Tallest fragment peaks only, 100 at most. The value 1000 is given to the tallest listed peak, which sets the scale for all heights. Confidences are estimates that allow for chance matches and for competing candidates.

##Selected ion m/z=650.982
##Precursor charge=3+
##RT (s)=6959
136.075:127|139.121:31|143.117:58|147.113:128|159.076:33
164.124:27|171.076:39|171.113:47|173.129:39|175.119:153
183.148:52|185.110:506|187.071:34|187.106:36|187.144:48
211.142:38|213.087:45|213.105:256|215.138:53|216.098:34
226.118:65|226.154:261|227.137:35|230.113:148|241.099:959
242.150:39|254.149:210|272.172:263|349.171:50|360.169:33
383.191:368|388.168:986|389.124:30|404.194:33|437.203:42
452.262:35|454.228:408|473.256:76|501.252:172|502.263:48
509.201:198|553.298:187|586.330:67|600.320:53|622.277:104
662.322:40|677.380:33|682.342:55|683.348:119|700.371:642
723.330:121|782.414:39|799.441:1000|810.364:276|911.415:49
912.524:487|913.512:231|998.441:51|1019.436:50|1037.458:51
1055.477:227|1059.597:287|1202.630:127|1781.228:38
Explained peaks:
| m/z | ion |
|---|---|
| 147.11 | y1+ |
| 349.17 | y3+ |
| 509.20 | y4+ |
| 622.28 | y5+ |
| 723.33 | y6+ |
| 810.36 | y7+ |
| 911.42 | y8+ |
| 998.44 | y9+ |
| 1055.48 | y10+ |
| 254.15 | b2+ |
| 383.19 | b3+ |
| 454.23 | b4+ |
| 553.30 | b5+ |
| 682.34 | b6+ |
| 1037.46 | y10-H2O+ |
| 437.20 | b4-NH3+ |
| 226.15 | a2+ |
ID: (+26.02)-NLEAVETLGSTSTIC(+57.02)SDK
Probability: 0.90
Mods: an acetaldehyde adduct on the N-terminus and carbamidomethylation on C15
Neutral mass: 1949.924 Da
Order not shown by the fragments: N1-L2, T7-L8, S16-D17

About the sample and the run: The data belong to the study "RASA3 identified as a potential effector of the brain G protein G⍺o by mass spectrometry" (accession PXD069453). The sample was obtained from Mus musculus. Sample conditions: material: whole brain lysate immunoprecipitate; treatment: anti-Gαo IP, GDP; dose: 100 µM nucleotide; extract: gel plug in-gel tryptic digest. Peptides were produced with trypsin as the protease. Instrument: Q Exactive Plus (fragmentation by HCD).